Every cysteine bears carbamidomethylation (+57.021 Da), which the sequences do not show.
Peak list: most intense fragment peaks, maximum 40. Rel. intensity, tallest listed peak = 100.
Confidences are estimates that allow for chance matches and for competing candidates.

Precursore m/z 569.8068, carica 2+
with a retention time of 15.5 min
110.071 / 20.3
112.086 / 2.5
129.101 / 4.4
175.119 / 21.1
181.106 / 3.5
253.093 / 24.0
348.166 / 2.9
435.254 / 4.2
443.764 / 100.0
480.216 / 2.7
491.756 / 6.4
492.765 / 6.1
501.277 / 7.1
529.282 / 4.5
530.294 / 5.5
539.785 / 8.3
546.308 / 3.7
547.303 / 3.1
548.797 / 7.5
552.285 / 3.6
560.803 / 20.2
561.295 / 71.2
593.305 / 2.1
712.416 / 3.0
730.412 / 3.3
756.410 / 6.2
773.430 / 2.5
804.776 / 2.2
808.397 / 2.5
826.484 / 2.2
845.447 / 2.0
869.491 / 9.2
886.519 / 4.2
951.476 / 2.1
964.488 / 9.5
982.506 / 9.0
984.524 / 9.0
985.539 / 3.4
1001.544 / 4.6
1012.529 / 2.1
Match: HDLNLSQRR
Certainty: 0.99
Modifications: none
Molecular formula: C46H79N19O15
Theoretical neutral mass: 1137.6003 Da
Bond coverage: 7 of 8
Precursor neutral mass: 1137.599 Da
Labelled peaks: immonium H = 110.071, immonium R-NH3 = 112.086, y1 = 175.119, b2 = 253.093, b3-H2O = 348.166, y7-NH3++ = 435.254, y7++ = 443.764, b4 = 480.216, y8-NH3++ = 492.765, y8++ = 501.277, y4-NH3 = 529.282, y4 = 546.308, precursor-H2O++ = 560.803, precursor-NH3++ = 561.295, b5 = 593.305, y6-NH3 = 756.410, y6 = 773.430, b7 = 808.397, y7-NH3 = 869.491, y7 = 886.519, b8 = 964.488, y8-NH3 = 984.524, y8 = 1001.544

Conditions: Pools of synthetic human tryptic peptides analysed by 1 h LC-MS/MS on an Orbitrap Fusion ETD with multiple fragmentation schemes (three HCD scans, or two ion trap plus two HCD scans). The sample: run type: standard. The peptide ions were fragmented by HCD. These are synthetic peptides, not a digest.